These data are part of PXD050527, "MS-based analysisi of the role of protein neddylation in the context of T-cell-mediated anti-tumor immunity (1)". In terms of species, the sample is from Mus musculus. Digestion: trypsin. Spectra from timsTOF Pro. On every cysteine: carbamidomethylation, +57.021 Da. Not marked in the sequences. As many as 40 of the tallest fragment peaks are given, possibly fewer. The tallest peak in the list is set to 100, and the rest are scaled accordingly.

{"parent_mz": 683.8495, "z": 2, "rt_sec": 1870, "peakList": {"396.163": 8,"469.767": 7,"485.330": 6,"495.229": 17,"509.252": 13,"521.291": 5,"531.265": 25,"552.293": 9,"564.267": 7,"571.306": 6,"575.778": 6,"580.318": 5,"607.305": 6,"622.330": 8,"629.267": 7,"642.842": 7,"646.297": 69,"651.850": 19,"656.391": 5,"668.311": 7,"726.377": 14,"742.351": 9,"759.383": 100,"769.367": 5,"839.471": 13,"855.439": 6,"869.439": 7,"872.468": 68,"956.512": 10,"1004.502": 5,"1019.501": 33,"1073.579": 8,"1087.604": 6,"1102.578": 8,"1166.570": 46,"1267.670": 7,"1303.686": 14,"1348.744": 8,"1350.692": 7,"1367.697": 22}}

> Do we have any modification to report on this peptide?
Yes. To report: oxidation on M4.

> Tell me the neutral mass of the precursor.
1365.684 Da [(m/z − 1.00728) × 2].

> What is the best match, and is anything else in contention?
#1 VTFM[Oxidation]LLDQNNR: 0.99

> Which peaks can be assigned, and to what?
531.265 is y4, 646.297 is y5, 759.383 is y6, 872.468 is y7, 1019.501 is y8, 1166.570 is y9, 495.229 is b4, 629.267 is y5-NH3, 742.351 is y6-NH3, 855.439 is y7-NH3, 1102.578 is y9-CH4SO, 651.850 is p-CH4SO++, 396.163 is internal TFM[Oxidation]

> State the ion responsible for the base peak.
m/z 759.383 corresponds to y6, i.e. the last 6 residues (LDQNNR), charge 1+.

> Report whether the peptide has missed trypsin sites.
No site was missed.

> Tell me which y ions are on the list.
y4, y5, y6, y7, y8 and y9.